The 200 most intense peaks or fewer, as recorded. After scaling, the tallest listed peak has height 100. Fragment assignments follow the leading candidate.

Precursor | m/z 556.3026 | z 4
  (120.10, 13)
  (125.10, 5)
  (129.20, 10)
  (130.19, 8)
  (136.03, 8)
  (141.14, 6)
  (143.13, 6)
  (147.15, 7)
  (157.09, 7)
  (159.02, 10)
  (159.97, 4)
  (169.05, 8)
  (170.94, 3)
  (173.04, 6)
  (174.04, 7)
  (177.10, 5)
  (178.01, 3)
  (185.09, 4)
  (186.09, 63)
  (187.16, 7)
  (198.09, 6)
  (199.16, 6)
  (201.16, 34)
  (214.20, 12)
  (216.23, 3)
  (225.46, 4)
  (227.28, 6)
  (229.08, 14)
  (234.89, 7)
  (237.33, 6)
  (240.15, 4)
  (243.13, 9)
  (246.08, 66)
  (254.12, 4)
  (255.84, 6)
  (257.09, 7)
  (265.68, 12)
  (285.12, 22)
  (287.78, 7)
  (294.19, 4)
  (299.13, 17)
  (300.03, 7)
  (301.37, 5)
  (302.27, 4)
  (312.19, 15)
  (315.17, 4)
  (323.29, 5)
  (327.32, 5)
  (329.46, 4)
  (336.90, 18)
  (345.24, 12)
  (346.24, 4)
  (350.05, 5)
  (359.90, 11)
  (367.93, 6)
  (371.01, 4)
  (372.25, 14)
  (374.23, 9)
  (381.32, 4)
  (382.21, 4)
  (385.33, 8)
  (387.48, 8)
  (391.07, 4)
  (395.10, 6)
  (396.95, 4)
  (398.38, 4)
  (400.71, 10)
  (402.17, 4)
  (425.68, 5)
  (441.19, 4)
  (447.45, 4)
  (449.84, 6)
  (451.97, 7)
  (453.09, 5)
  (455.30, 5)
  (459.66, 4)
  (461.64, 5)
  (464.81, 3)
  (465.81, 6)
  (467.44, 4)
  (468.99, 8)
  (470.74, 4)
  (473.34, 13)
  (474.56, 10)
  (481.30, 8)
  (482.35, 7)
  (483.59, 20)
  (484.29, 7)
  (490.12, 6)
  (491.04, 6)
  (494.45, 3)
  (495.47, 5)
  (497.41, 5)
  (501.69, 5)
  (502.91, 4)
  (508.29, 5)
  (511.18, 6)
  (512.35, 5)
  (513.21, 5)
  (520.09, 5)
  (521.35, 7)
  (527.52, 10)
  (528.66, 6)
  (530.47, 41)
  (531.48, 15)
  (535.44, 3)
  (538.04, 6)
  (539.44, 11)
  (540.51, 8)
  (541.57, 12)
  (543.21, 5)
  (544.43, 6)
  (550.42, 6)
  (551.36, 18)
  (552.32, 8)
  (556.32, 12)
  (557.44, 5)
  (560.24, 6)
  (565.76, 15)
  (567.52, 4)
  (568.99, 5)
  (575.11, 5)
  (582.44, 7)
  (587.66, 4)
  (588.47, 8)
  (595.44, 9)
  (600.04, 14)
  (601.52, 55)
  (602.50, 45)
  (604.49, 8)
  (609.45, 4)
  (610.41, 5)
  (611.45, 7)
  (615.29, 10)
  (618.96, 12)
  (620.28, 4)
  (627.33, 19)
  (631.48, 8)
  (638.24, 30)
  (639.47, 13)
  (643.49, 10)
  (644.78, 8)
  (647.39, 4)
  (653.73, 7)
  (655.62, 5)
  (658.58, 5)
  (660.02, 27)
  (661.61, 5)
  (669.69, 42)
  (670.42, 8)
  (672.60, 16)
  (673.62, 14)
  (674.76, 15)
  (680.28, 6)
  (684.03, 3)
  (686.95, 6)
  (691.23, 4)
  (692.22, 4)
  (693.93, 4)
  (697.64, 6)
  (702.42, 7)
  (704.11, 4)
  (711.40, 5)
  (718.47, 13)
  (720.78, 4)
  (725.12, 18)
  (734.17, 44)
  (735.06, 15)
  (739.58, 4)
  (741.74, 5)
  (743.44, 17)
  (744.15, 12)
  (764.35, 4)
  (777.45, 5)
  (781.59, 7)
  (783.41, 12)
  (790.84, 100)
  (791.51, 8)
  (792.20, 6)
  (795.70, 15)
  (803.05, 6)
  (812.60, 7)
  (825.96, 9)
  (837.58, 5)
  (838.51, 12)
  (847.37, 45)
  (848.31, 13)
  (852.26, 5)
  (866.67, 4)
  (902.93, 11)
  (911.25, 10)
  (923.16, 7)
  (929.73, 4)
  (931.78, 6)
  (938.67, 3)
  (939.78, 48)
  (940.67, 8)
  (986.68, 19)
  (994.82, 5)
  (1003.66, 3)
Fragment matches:
473.34,y4
530.47,y5 +G
601.52,y6 +A
672.60,y7 +A
743.44,y8 +A
929.73,y9 +W
669.69,y13 2+
734.17,y14 2+ +E
790.84,y15 2+ +L
911.25,y17 2+ +QI
939.78,y18 2+ +G
246.08,b2 +MN
345.24,b3 +V
643.49,b6 +GQI
129.20,y1-H2O
618.96,b11 2+ or y12 2+
847.37,y16 2+ or b16 2+
986.68,y10 or b9
159.02,Imm-W
531.48,y5 13C
Rank 1: MNVGQILETHLGWAAAGLGRK (firm)
Chemical formula: C98H160N30O27S | Calculated monoisotopic mass: 2221.1790 Da | Precursor mass error: +1.0 ppm | Taxon: Methylorubrum extorquens | Measured neutral mass: 2221.181 Da | Order not shown by the fragments: M1-N2, Q5-I6, T9-G12, L18-K21

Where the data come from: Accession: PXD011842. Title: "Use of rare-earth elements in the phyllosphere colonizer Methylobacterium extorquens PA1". Derived from Methylorubrum extorquens PA1. The study examines how rare-earth elements such as La3+ regulate methanol dehydrogenases and other proteins in the phyllosphere bacterium Methylobacterium extorquens PA1. Proteomes of bacteria recovered from Arabidopsis thaliana leaves (in planta) were compared with those of bacteria grown on plates, and La3+-regulated proteins were identified in defined media. Digestion: trypsin. The fragmentation method was HCD, and the measurements were made on Orbitrap Fusion. Fragment masses are of low resolution, good to about 0.5 m/z.